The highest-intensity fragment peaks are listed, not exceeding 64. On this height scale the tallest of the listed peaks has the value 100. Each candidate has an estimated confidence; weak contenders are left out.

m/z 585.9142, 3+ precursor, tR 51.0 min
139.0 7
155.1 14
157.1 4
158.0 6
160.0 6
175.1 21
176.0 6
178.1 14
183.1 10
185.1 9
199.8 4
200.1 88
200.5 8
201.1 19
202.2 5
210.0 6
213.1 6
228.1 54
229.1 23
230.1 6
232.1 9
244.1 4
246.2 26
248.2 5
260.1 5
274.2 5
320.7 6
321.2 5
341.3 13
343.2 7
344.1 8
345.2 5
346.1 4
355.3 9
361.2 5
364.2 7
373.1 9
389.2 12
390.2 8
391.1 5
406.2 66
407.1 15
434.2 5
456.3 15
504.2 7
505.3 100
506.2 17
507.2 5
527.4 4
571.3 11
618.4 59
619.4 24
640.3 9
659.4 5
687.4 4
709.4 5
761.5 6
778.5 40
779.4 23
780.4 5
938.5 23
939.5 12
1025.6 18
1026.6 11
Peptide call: [+57.0215]-AVLDDC[+57.0215]SC[+57.0215]C[+57.0215]LVC[+57.0215]AR
Certainty: moderate
Not ruled out: none found
Neutral mass: 1754.721 Da
Identified fragments:
139.0 7 ?
155.1 14 ?
157.1 4 ?
158.0 6 ?
160.0 6 ?
175.1 21 y1
176.0 6 ?
178.1 14 ?
183.1 10 ?
185.1 9 ?
199.8 4 ?
200.1 88 a2
200.5 8 ?
201.1 19 ?
202.2 5 ?
210.0 6 ?
213.1 6 ?
228.1 54 b2
229.1 23 ?
230.1 6 ?
232.1 9 ?
244.1 4 ?
246.2 26 y2
248.2 5 ?
260.1 5 ?
274.2 5 ?
320.7 6 ?
321.2 5 ?
341.3 13 b3
343.2 7 ?
344.1 8 ?
345.2 5 ?
346.1 4 ?
355.3 9 ?
361.2 5 ?
364.2 7 ?
373.1 9 ?
389.2 12 y3-NH3
390.2 8 ?
391.1 5 ?
406.2 66 y3
407.1 15 y3 M+1
434.2 5 ?
456.3 15 b4
504.2 7 ?
505.3 100 y4
506.2 17 y4 M+1
507.2 5 ?
527.4 4 ?
571.3 11 b5
618.4 59 y5
619.4 24 y5 M+1
640.3 9 ?
659.4 5 ?
687.4 4 ?
709.4 5 ?
761.5 6 ?
778.5 40 y6
779.4 23 y6 M+1
780.4 5 ?
938.5 23 y7
939.5 12 y7 M+1
1025.6 18 y8
1026.6 11 y8 M+1

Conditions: Enzymatic digestion was performed using trypsin. MS/MS fragmentation: HCD. Fragment tolerance: 0.5 m/z.